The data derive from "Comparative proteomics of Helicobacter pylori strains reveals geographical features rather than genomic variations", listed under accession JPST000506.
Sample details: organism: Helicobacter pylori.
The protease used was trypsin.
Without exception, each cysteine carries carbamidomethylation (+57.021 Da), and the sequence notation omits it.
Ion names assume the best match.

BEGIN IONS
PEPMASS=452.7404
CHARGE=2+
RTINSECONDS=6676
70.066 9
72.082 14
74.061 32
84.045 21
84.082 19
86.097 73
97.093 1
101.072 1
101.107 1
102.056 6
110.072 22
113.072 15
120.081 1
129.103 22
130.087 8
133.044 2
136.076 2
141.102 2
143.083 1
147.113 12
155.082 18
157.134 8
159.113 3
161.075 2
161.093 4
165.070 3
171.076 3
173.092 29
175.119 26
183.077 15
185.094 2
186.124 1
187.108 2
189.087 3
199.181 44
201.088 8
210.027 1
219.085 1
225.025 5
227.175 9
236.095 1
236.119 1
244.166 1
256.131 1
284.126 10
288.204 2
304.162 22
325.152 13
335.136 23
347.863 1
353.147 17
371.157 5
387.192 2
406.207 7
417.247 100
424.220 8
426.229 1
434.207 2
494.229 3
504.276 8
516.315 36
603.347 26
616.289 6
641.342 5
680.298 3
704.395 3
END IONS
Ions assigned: [(72.08, "imm V"), (74.06, "imm T"), (84.05, "imm E-H2O"), (86.10, "imm L/I"), (102.06, "a1"), (159.11, "SV-CO internal"), (161.09, "TS-CO internal"), (171.08, "TS-H2O internal"), (173.09, "a2"), (175.12, "y1"), (183.08, "b2-H2O"), (187.11, "SV internal"), (189.09, "TS internal"), (201.09, "b2"), (284.13, "b3-H2O"), (304.16, "y2"), (371.16, "b4-H2O"), (417.25, "y3"), (516.32, "y4"), (603.35, "y5"), (704.40, "y6")]
Proposed peptide: EATSVLER
Confidence: firm
Other contenders: none close
PTMs: none; Molecular formula: C37H65N11O15; Calculated mass: 903.4662 Da; Error: +0.1 ppm; Cleavages seen: 6 of 7; From protein: Probable iron chelatin transport ATP-binding protein HP_0888 (HP_0888, O05732); Protein positions: 119-126; Organism: Helicobacter pylori; Order not fixed by the main ion series: E1-A2